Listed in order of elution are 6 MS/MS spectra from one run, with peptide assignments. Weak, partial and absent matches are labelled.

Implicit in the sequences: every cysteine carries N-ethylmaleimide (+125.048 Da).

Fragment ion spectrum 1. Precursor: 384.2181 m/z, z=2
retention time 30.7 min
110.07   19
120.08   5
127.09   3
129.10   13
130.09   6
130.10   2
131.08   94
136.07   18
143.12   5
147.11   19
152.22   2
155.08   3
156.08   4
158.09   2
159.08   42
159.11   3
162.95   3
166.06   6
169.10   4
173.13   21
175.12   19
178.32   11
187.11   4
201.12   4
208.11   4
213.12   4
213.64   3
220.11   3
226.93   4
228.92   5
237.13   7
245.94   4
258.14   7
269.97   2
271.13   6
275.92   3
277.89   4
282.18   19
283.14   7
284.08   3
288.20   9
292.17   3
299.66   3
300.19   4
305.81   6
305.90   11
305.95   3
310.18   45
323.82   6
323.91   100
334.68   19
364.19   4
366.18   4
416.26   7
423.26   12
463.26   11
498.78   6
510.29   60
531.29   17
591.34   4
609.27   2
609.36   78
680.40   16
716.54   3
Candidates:
1) SAVSLYK - 0.95
Formula: C35H58N8O11
Calculated monoisotopic mass: 766.4225 Da
Bonds covered: 6 of 6
Order not fixed by the main ion series: none
Peak assignments:
131.08,a2
609.36,y5
510.29,y4
310.18,y2
159.08,b2
173.13,int(SL-CO)
282.18,int(VSL-H2O)
147.11,y1
136.07,Y immonium
680.40,y6
129.10,y1-H2O
423.26,y3
258.14,b3
130.09,y1-NH3
364.19,int(SLY)
187.11,int(VS)
201.12,int(SL)
169.10,int(VS-H2O)
591.34,y5-H2O
300.19,int(VSL)
292.17,y2-H2O
159.11,int(VS-CO)

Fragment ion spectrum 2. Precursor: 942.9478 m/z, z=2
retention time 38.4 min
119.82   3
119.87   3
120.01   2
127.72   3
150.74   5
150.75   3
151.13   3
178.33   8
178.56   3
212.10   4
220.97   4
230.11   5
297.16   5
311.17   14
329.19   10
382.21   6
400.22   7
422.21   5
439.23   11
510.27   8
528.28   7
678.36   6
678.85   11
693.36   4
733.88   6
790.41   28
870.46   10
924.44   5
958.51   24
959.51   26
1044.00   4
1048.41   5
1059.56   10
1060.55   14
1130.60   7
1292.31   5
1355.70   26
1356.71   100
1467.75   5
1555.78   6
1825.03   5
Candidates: unassigned
Some peaks fit a peptide that may have been co-isolated: AASVAQPQATPAPPAGYSAK [z=2] - b3 230.11, b5 400.22, b6 528.28, y8 790.41, y10 958.51, y14 1355.70

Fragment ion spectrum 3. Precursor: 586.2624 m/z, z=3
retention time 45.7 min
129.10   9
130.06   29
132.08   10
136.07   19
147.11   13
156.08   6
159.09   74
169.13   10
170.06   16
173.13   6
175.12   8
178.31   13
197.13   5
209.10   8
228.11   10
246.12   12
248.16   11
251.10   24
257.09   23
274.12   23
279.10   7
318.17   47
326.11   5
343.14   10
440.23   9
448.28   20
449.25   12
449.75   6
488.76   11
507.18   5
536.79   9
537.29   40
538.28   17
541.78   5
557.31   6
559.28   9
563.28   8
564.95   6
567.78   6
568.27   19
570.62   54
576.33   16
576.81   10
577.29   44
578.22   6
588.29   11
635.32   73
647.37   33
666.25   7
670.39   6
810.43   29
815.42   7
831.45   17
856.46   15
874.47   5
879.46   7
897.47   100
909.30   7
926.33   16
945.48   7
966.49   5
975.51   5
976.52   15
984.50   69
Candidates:
1) WSNYDMEPVPPEHR - 0.90
Formula: C78H109N21O24S
Calculated monoisotopic mass: 1755.7675 Da
Bonds covered: 6 of 13
Order not fixed by the main ion series: W1-S2, N3-D5, M6-E7, P8-V9, P11-H13
Peak assignments:
159.09,W immonium
635.32,y5
318.17,y5(2+)
274.12,b2
136.07,Y immonium
831.45,y7
538.28,y4
926.33,b7
246.12,a2
175.12,y1
666.25,b5
909.30,b7-NH3

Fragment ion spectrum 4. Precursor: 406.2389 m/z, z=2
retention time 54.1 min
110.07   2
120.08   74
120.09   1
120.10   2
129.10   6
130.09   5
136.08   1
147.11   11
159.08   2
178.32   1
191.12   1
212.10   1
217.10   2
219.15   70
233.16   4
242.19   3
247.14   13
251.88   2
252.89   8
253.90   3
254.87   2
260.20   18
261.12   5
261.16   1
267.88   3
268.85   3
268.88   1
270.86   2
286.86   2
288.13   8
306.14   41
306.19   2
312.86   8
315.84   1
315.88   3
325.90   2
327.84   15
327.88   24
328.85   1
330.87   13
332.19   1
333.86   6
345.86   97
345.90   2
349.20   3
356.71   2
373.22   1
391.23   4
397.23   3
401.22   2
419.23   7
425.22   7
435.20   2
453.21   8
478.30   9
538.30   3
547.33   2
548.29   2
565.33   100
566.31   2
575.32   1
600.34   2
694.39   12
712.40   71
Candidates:
1) VFSAFIK - 0.75
Peak assignments:
565.33,y5
120.08,F immonium
712.40,y6
219.15,a2
306.14,int(FSA)
260.20,y2
247.14,b2
694.39,y6-H2O
147.11,y1
478.30,y4
453.21,int(FSAF)
288.13,int(FSA-H2O)
419.23,int(SAFI)
129.10,y1-H2O
130.09,y1-NH3
397.23,parent-H2O(2+)
242.19,y2-H2O
547.33,y5-H2O
356.71,y6(2+)
306.19,a3
159.08,int(SA)
332.19,int(AFI)

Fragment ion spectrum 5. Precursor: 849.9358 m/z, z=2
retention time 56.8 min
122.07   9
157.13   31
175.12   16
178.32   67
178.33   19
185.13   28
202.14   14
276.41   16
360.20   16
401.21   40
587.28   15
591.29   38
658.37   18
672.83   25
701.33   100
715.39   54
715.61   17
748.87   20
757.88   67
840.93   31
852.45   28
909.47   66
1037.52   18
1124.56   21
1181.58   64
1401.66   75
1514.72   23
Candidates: unidentified

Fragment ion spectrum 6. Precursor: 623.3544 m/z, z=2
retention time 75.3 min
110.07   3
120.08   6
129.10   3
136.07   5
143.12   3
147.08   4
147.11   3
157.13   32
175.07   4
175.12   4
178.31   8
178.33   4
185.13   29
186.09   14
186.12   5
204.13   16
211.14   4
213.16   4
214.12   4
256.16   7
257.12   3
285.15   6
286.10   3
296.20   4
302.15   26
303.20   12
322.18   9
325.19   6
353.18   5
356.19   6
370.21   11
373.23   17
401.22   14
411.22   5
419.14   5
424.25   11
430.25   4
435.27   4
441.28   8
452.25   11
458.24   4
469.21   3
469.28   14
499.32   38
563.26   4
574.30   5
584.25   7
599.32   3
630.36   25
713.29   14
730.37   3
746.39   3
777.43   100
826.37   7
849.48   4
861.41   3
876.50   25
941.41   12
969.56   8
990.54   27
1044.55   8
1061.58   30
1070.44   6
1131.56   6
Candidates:
1) ALANVFMPVVGK - 0.99
Formula: C58H96N14O14S
Calculated monoisotopic mass: 1244.6951 Da
Bonds covered: 9 of 11
Order not fixed by the main ion series: A1-L2, P8-V9
Peak assignments:
777.43,y7
499.32,y5
157.13,a2
1061.58,y10
185.13,b2
990.54,y9
630.36,y6
876.50,y8
204.13,y2
186.09,int(AN)
469.28,b5
303.20,y3
452.25,b5-NH3
370.21,b4
441.28,a5
1044.55,y10-NH3
256.16,b3
285.15,int(ANV)
120.08,F immonium
186.12,y2-H2O
353.18,b4-NH3
296.20,int(PVV)
214.12,int(NV)
147.11,y1
599.32,b6-NH3
129.10,y1-H2O

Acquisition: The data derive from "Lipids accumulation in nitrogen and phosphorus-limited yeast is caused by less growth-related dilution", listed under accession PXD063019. The study's record names Yarrowia lipolytica and Rhodotorula toruloides. Recorded for this sample: strain: IFO0880; material: cells; method: label-free data-dependent acquisition, Orbitrap Fusion Lumos. Cleaved with trypsin. The peptide ions were fragmented by HCD.